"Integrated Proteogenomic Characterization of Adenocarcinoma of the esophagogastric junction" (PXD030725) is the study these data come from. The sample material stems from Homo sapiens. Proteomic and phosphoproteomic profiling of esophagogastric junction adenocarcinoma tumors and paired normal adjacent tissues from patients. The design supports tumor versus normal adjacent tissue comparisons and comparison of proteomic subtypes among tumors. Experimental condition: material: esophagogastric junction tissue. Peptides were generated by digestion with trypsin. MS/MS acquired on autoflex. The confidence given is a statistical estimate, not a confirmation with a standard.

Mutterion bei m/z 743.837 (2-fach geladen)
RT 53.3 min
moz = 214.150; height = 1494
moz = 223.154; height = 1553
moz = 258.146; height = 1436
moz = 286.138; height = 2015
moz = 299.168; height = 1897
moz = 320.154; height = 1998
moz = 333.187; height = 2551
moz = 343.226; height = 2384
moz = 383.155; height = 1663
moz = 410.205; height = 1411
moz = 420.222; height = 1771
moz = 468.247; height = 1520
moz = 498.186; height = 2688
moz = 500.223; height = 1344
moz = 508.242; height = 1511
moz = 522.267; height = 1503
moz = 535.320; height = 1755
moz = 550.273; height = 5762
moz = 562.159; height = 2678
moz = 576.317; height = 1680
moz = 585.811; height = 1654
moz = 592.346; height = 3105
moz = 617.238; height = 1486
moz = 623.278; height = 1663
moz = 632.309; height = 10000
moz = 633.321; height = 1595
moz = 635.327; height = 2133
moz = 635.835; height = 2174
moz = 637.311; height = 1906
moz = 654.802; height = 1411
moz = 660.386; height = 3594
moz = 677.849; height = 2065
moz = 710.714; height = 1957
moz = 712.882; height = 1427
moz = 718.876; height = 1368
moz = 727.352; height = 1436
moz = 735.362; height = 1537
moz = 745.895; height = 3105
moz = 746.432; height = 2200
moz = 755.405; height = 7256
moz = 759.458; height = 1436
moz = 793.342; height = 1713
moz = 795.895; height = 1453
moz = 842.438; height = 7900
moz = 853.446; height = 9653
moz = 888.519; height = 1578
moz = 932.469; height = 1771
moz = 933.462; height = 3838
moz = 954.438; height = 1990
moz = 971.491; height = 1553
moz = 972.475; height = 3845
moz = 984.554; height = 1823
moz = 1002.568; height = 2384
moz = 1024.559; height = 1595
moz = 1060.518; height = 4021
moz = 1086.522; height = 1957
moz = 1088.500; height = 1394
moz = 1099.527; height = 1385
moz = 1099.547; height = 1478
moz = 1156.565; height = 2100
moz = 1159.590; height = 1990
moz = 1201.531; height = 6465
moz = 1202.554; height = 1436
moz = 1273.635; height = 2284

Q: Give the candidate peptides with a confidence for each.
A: DGIDDESYGQIFK
Confidence in the match: high, 99%

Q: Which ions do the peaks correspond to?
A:
258.146 a3+
286.138 b3+
299.168 int. GQI
383.155 b4-H2O+
498.186 b5-H2O+
535.320 y4+
592.346 y5+
755.405 y6+
842.438 y7+
954.438 y8-NH3+
971.491 y8+
1086.522 y9+
1201.531 y10+

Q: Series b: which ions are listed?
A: b3.

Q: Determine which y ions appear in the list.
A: y4, y5, y6, y7, y8, y9 and y10.

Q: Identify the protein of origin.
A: Histone deacetylase 2 (HDAC2, Q92769), residues 231 to 243.

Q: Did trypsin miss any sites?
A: It has none.